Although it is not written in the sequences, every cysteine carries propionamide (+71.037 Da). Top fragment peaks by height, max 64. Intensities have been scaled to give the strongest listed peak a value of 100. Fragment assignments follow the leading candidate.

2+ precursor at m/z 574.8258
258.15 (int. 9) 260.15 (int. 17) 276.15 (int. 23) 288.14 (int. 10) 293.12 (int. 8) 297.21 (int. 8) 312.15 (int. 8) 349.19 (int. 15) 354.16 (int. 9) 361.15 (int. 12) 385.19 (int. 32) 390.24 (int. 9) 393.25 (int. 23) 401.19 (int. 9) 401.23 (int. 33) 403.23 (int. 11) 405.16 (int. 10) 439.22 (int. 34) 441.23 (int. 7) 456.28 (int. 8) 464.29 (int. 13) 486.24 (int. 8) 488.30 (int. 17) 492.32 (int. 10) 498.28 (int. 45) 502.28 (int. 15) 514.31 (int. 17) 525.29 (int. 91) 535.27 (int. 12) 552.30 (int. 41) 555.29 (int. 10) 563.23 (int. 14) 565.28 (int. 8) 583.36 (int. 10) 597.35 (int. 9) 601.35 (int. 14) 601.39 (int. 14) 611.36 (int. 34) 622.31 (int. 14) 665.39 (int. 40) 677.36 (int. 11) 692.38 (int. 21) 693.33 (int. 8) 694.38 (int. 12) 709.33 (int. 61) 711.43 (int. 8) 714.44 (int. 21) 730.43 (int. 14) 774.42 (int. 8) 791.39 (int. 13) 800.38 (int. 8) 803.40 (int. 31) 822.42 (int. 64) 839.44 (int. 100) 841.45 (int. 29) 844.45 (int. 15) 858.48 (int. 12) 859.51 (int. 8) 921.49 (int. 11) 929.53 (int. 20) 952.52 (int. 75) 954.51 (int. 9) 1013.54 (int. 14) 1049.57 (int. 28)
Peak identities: 839.44: y6, 525.29: y8^2, 952.52: y7, 822.42: y6-NH3, 498.28: int. PLCI, 552.30: y4, 665.39: y5, 439.22: y3, 611.36: int. PLCIL, 401.23: int. LCI, 385.19: int. PLC, 1049.57: y8, 276.15: y2, 514.31: int. LCIL, 258.15: y2-H2O, 390.24: int. ILY, 597.35: b5
Best hit: VPLCILYEK 99%
Modifications: only the fixed ones; Error: +5.2 ppm; Intensity explained: 51%; Backbone bonds with an ion: 7 of 8; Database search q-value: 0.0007; Source protein: Protein-glutamine gamma-glutamyltransferase 2 (TGM2, P21980); Residues: 542-550; Protein's organism: Homo sapiens; Neutral mass: 1147.637 Da; Cleavage: one end was not made by the enzyme; Stretches of unproven order: E8-K9

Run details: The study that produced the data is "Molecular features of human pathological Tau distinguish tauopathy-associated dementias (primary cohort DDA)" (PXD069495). The sample was obtained from Homo sapiens. The sample: material: cerebral cortex; clinical group: Alzheimer disease; extract: sarkosyl-insoluble fraction. enzyme=trypsin. Analysis was carried out on timsTOF Pro.